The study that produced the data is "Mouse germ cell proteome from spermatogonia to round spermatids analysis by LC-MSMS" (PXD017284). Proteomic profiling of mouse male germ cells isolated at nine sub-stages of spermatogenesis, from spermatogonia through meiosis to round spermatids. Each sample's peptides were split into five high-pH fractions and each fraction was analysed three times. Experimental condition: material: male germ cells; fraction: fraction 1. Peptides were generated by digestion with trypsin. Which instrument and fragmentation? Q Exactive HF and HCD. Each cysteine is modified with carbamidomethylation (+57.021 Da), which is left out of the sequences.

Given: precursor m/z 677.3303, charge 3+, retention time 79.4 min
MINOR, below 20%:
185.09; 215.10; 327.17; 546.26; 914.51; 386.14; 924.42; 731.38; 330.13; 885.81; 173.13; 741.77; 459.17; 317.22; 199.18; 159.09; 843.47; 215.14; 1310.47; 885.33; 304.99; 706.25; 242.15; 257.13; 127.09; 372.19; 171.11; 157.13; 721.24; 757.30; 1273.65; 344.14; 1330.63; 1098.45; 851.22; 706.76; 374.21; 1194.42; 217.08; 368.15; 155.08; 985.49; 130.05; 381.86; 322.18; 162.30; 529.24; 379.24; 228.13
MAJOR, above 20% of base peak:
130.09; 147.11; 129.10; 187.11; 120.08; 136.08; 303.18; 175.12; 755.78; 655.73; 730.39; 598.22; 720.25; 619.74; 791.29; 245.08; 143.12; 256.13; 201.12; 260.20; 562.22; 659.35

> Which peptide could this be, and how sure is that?
DVDEVAQLDMALALQDQR
How sure: 0.99

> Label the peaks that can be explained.
y(1) at 175.12, a(2) at 187.11, b(2) at 215.10, y(2) at 303.18, b(3) at 330.13, VDE internal at 344.14, b(4) at 459.17, y(4)-17 at 529.24, y(4) at 546.26, y(5) at 659.35, y(6) at 730.39, y(7) at 843.47, y(8) at 914.51, y(11) at 1273.65

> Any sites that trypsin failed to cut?
No.

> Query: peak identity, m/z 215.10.
The signal at m/z 215.10 is annotated b(2): the first 2 residues (DV), charge 1+.